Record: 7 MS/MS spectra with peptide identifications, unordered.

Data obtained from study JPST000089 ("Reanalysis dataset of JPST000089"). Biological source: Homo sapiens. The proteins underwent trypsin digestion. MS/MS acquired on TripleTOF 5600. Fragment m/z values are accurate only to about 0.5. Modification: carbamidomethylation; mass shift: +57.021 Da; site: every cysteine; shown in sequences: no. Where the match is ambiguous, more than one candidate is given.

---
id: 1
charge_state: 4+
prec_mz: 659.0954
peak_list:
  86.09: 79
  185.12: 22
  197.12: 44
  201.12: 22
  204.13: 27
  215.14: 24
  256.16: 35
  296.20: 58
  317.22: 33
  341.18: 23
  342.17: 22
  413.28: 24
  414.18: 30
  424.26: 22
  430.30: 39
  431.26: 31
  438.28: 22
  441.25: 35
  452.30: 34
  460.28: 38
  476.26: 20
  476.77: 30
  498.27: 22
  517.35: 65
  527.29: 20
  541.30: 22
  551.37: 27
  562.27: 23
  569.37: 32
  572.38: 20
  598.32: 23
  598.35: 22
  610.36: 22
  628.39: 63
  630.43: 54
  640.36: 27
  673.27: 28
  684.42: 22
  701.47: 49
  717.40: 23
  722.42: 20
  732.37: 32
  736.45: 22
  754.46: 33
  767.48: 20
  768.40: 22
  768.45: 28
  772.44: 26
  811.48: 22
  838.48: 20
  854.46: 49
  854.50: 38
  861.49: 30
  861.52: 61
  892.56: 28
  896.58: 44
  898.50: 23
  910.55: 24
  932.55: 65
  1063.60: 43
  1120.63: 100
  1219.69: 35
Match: LEVRAGPDSAGIALYSHEDVCVFK
Probability: 90%
Elemental formula: C116H181N31O37S
Bond coverage: 8 of 23
Precursor neutral mass: 2632.352 Da
Peak labels:
* 86.09 = imm(L/I)
* 215.14 = a2
* 498.27 = b4
* 517.35 = y8^2
* 527.29 = b11^2
* 551.37 = b5-H2O
* 569.37 = b5
* 610.36 = b13-H2O^2
* 767.48 = y6
* 838.48 = b8
* 896.58 = y7
* 898.50 = y16^2
* 1120.63 = y9

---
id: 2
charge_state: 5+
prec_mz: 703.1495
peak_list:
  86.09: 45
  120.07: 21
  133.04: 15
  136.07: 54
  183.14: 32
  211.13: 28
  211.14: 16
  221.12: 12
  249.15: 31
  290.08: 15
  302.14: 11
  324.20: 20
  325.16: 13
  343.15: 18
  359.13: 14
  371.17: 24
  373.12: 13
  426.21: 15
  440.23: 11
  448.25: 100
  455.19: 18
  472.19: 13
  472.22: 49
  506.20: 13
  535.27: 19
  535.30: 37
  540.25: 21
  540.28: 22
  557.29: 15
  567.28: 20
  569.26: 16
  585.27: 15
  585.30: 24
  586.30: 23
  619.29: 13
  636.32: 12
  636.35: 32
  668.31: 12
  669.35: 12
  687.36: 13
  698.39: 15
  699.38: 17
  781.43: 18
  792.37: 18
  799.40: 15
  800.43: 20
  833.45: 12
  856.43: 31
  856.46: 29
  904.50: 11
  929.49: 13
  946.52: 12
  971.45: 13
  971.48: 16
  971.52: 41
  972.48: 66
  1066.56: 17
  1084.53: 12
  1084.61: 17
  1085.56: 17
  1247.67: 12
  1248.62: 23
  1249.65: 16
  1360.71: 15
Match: IEDNLITFVCETATSSCPLIYLDGYTSPGFK
Probability: 90%
Elemental formula: C157H239N35O52S2
Bond coverage: 12 of 30
Precursor neutral mass: 3510.711 Da
Peak labels:
* 86.09 = imm(L/I)
* 120.07 = imm(F)
* 136.07 = imm(Y)
* 448.25 = y4
* 455.19 = b4-NH3
* 472.22 = b4
* 535.30 = y5
* 557.29 = a5
* 567.28 = b5-H2O
* 585.30 = b5
* 619.29 = y6-NH3
* 636.35 = y6
* 698.39 = b6
* 781.43 = b7-H2O or y7-H2O
* 799.40 = y7 or b7
* 856.43 = y8
* 929.49 = b8-NH3
* 946.52 = b8
* 971.48 = y9
* 1066.56 = y10-H2O
* 1084.61 = y10
* 1247.67 = y11
* 1360.71 = y12

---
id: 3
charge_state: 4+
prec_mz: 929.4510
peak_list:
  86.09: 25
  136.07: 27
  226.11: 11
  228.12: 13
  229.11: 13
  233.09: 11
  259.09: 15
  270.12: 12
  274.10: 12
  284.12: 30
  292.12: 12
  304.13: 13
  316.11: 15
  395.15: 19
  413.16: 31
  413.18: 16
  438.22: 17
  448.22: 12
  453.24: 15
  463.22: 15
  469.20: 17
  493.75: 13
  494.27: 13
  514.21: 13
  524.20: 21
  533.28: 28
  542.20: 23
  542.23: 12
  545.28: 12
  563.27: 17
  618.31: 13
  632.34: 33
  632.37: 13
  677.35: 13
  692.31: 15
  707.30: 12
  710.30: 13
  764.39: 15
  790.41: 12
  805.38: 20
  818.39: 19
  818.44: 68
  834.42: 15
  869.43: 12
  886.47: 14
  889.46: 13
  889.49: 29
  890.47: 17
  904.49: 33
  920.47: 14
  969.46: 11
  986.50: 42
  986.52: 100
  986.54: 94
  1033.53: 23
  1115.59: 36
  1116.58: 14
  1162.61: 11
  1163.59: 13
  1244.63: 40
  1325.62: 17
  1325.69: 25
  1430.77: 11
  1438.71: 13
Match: NKDGYVQVEEYIADLYSAEPGEEEPAWVQTER
Probability: 99%
Elemental formula: C164H240N40O59
Bond coverage: 17 of 31
Precursor neutral mass: 3713.775 Da
Peak labels:
* 86.09 = imm(L/I)
* 136.07 = imm(Y)
* 226.11 = b2-NH3
* 304.13 = y2
* 493.75 = y8^2
* 533.28 = y4
* 632.34 = y5
* 677.35 = b6
* 764.39 = y13^2
* 805.38 = b7
* 818.44 = y6
* 869.43 = b15^2
* 886.47 = b8-H2O
* 889.49 = y7
* 890.47 = y7 isotope
* 904.49 = b8
* 969.46 = y8-NH3
* 986.52 = y8
* 1033.53 = b9
* 1115.59 = y9
* 1116.58 = y9 isotope
* 1162.61 = b10 or b21-H2O^2
* 1244.63 = y10
* 1325.69 = b11
* 1430.77 = y12
* 1438.71 = b12

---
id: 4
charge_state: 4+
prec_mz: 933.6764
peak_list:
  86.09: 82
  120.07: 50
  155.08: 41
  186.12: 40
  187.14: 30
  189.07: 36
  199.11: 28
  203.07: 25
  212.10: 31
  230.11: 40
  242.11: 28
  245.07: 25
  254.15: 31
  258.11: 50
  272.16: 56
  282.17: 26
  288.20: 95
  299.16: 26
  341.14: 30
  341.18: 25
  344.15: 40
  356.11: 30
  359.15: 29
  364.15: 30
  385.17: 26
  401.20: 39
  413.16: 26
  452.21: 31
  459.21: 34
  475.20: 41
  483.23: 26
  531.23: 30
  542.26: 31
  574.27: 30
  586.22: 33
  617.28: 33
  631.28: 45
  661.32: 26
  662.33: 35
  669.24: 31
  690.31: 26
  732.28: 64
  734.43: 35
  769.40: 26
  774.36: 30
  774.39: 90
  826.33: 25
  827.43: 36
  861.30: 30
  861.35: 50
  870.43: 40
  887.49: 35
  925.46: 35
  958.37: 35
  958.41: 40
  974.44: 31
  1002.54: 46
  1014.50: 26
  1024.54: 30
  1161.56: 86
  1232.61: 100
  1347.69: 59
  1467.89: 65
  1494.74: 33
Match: TQEDEEEISTSPGVSEFVSDAFDACNLNQEDLR
Probability: 90%
Elemental formula: C154H235N41O65S
Bond coverage: 13 of 32
Precursor neutral mass: 3730.676 Da
Peak labels:
* 86.09 = imm(L/I)
* 120.07 = imm(F)
* 212.10 = b2-H2O
* 230.11 = b2
* 288.20 = y2
* 341.14 = b3-H2O
* 359.15 = b3
* 385.17 = y3-H2O
* 531.23 = b9^2
* 586.22 = b5-NH3
* 732.28 = b6
* 774.39 = y6
* 861.35 = b7
* 887.49 = y7
* 974.44 = b8
* 1161.56 = y9
* 1232.61 = y10
* 1347.69 = y11
* 1494.74 = y12

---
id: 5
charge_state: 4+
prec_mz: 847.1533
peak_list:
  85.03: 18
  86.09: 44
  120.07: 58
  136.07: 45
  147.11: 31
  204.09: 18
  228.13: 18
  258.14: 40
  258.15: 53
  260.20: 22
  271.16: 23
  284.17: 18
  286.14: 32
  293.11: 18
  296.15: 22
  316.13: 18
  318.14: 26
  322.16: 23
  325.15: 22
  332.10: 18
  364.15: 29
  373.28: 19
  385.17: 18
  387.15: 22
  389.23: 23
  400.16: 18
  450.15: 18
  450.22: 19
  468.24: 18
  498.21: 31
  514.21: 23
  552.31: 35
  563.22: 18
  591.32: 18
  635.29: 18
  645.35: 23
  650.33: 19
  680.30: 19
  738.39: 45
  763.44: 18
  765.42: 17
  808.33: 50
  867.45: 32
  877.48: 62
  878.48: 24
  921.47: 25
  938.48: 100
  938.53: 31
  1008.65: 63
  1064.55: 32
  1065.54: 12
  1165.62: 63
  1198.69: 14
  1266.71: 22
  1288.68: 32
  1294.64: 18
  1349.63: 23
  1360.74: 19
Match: INGCYEALSGGATTEGFEDFTGGIAEWYELK
Probability: 99%
Elemental formula: C151H217N35O52S
Bond coverage: 13 of 30
Precursor neutral mass: 3384.584 Da
Peak labels:
* 86.09 = imm(L/I)
* 120.07 = imm(F)
* 136.07 = imm(Y)
* 147.11 = y1
* 228.13 = b2
* 260.20 = y2
* 389.23 = y3
* 552.31 = y4
* 591.32 = b5-NH3
* 738.39 = y5
* 808.33 = b7
* 867.45 = y6
* 921.47 = b8
* 938.48 = y7
* 1165.62 = y10
* 1266.71 = y11
* 1294.64 = b13

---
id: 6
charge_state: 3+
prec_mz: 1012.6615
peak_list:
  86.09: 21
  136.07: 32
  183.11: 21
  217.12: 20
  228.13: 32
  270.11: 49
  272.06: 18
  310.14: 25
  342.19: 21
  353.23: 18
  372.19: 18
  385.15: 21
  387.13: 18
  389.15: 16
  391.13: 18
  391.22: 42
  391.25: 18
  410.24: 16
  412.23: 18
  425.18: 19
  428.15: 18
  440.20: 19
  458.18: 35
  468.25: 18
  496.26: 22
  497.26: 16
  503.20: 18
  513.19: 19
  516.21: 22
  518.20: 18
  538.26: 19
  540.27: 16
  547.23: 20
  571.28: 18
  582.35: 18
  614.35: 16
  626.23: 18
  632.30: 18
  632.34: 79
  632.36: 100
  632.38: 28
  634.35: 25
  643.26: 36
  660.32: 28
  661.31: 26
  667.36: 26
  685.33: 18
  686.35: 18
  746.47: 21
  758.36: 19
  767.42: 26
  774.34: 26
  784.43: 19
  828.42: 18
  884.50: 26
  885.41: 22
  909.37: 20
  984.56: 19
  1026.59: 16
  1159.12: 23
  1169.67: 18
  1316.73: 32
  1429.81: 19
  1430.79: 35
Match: LRDPGFISFAVIITVISLVLILIVAPKK
Probability: 90%
Elemental formula: C148H251N33O34
Bond coverage: 6 of 27
Precursor neutral mass: 3034.963 Da
Peak labels:
* 86.09 = imm(L/I)
* 136.07 = b2^2
* 270.11 = b2 or b5^2
* 372.19 = y3
* 385.15 = b3
* 784.43 = y22^3
* 1316.73 = b12
* 1429.81 = b13

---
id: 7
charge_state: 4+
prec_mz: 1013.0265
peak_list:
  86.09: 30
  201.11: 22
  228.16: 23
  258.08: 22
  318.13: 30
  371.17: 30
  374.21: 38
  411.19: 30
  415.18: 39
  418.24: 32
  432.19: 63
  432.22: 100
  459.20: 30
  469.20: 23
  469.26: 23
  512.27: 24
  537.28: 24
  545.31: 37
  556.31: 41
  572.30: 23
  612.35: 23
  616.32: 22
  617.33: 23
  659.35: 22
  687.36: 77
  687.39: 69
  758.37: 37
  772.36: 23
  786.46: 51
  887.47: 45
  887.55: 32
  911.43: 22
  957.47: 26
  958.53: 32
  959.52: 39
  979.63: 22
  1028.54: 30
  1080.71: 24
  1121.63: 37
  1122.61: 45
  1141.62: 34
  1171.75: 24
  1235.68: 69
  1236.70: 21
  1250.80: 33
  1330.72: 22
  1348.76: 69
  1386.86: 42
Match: VTEELWQAALSTLNPNPTDSCPLYLNYATVAALPCR
Probability: 90%
Elemental formula: C179H278N46O57S2
Bond coverage: 16 of 35
Precursor neutral mass: 4048.077 Da
Peak labels:
* 86.09 = imm(L/I)
* 201.11 = b2
* 318.13 = y2-NH3
* 415.18 = y3-NH3
* 432.22 = y3
* 459.20 = b4
* 545.31 = y4
* 572.30 = b5
* 616.32 = y5
* 687.36 = y6
* 758.37 = b6
* 786.46 = y7
* 887.47 = y8
* 957.47 = b8
* 958.53 = y9
* 1028.54 = b9
* 1121.63 = y10
* 1141.62 = b10 or y20^2
* 1235.68 = y11
* 1236.70 = y11 isotope
* 1330.72 = y12-H2O
* 1348.76 = y12